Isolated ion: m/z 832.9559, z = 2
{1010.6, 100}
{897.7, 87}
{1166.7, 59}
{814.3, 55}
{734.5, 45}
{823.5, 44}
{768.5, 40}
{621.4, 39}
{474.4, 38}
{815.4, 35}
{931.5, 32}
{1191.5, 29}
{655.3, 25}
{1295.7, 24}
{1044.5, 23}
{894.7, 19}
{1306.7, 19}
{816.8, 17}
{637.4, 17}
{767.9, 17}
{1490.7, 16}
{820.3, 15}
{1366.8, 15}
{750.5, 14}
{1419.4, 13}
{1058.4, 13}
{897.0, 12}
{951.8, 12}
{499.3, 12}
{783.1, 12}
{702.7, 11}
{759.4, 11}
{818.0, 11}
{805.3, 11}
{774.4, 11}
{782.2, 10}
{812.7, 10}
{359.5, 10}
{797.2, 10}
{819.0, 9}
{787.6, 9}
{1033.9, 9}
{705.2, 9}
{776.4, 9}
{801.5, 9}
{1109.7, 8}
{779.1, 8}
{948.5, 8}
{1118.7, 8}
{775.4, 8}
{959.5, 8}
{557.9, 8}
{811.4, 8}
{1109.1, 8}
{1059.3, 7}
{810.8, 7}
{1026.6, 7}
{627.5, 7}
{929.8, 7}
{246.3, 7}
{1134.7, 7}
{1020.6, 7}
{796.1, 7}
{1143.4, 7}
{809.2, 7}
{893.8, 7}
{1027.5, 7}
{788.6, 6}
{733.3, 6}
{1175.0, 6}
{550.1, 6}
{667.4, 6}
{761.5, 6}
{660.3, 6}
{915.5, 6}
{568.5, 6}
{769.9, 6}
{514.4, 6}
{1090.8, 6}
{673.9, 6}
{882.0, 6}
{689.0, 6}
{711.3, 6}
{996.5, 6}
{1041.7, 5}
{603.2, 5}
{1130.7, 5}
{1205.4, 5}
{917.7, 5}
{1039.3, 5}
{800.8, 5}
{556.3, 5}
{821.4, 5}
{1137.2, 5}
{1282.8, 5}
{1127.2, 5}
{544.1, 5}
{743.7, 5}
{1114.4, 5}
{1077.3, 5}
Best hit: AVGAAEGVIYIFDLAR
How sure: 99%
Also possible: none found
PTMs: none | Calculated monoisotopic mass: 1663.8934 Da | Matched intensity: 52% | Backbone bonds with an ion: 12 of 15 | Protein: Membrane protein (BatF92_02180, A0A0P0F000) | Taxon: Bacteroides thetaiotaomicron | Stretches of unproven order: A1-A4
Matched peaks: {"y2": 246.3, "y3": 359.5, "y4": 474.4, "y5": 621.4, "y6": 734.5, "y7": 897.7, "y8": 1010.6, "y9": 1109.7, "y10": 1166.7, "y11": 1295.7, "y12": 1366.8, "b6": 499.3, "b7": 556.3, "b8": 655.3, "b9": 768.5, "b10": 931.5, "b11": 1044.5, "b12": 1191.5, "b13": 1306.7, "b15": 1490.7, "b8-H2O": 637.4, "b9-H2O": 750.5, "b11-H2O": 1026.6, "a8": 627.5, "prec-H2O++": 823.5}

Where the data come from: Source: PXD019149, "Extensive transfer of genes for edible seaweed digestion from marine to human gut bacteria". The analysed material came from Bacteroides thetaiotaomicron. Recorded for this sample: strain: 3731. The digestion used trypsin. Recorded with CID fragmentation (instrument: LTQ Orbitrap Classic). Fragment masses are of low resolution, good to about 0.5 m/z.